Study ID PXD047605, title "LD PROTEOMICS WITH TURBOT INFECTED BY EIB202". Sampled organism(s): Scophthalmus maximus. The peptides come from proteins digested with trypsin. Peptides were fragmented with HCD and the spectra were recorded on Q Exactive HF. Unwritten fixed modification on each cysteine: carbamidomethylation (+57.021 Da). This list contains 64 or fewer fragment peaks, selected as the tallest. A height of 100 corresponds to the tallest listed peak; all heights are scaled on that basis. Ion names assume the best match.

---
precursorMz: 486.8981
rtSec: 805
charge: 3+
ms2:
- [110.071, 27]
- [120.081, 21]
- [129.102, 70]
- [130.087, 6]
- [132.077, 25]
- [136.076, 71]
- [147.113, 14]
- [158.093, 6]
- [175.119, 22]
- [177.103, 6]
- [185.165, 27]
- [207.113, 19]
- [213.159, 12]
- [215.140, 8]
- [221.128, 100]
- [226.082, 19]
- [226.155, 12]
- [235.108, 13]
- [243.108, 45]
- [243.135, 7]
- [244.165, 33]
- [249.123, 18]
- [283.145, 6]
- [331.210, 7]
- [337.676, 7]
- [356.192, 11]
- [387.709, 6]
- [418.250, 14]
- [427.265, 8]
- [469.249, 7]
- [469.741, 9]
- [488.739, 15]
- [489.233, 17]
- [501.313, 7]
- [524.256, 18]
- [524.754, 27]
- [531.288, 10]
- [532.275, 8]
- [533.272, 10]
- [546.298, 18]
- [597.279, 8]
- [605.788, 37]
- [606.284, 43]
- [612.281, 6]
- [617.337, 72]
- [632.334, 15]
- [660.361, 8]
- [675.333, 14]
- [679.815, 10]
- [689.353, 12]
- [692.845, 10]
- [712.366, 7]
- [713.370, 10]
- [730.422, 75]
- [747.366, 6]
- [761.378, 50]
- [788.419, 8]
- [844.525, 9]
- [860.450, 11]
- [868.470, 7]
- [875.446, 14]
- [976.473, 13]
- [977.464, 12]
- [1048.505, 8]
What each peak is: 175.119: y1, 531.288: y4, 387.709: y6++, 976.473: y8, 488.739: y8++, 524.256: y9++, 605.788: y10++, 249.123: b2, 158.093: y1-NH3, 597.279: y10-NH3++, 221.128: a2, 120.081: Imm-F, 136.076: Imm-Y, 606.284: y10++ iso1
Best candidate: TFYASDDKLENR
Certainty: confident, 99%
Lower-ranked matches: none
Elemental formula: C63H95N17O23
Calculated monoisotopic mass: 1457.6787 Da
Error: -4.2 ppm
Intensity explained: 31%
Neutral mass: 1457.672 Da